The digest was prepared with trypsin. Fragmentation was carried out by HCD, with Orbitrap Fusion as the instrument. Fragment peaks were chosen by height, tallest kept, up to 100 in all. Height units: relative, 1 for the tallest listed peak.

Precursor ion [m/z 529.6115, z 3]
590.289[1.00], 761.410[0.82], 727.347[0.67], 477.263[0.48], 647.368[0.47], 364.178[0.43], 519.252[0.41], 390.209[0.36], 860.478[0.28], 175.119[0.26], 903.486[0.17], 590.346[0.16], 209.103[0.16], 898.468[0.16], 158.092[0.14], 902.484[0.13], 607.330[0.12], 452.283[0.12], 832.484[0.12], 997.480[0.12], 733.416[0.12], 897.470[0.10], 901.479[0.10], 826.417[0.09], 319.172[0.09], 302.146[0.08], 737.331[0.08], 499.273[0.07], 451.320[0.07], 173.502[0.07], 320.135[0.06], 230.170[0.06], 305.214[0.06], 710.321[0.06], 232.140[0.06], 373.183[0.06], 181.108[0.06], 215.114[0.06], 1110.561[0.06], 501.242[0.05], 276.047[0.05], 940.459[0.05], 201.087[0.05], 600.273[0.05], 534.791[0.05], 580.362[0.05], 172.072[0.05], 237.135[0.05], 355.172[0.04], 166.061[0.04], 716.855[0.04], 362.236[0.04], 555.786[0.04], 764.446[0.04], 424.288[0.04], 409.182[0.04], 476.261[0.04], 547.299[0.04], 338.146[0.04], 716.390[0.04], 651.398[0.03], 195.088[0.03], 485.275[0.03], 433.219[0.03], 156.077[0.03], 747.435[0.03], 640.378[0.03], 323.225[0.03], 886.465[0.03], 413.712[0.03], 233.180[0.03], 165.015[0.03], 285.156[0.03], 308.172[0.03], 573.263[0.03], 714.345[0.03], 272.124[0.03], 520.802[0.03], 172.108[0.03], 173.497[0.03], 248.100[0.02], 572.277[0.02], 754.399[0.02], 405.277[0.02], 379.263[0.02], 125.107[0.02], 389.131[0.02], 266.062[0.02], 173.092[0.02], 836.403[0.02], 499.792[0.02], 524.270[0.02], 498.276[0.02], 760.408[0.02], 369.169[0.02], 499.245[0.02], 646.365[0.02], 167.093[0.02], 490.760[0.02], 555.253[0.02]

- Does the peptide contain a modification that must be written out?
  Yes, namely a TMTpro tag on the N-terminus.

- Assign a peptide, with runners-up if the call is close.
  (tmtpro)-GDLGNVHAEASGR - very high

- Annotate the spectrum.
  158.092: y1-NH3
172.072: internal-GN
173.092: internal-AE-CO
175.119: y1
181.108: internal-HA-CO
201.087: internal-AE
209.103: internal-HA
215.114: y2-NH3
232.140: y2
237.135: internal-VH
272.124: internal-AEA
285.156: internal-LGN
302.146: y3-NH3
305.214: intact tag
308.172: internal-VHA
319.172: y3
320.135: internal-HAE-H2O
338.146: internal-HAE
355.172: y7-H2O^2+
362.236: b1
364.178: y7^2+
373.183: y4-NH3
390.209: y4
409.182: internal-HAEA
413.712: y8^2+
477.263: b2
490.760: b7-NH3^2+
499.245: y10^2+
499.273: b7^2+
501.242: y5-H2O
519.252: y5
534.791: b8^2+
555.786: y11^2+
572.277: y6-H2O
573.263: y6-NH3
590.289: y6
590.346: b3
647.368: b4
710.321: y7-NH3
727.347: y7
733.416: a5
761.410: b5
826.417: y8
832.484: a6
860.478: b6
940.459: y9
997.480: y10
1110.561: y11

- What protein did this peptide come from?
  Copper chaperone for superoxide dismutase (Ccs, Q9JK72), residues 166 to 178.

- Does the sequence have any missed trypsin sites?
  Zero missed sites.

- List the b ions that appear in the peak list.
  b1, b2, b3, b4, b5, b6, b7 and b8.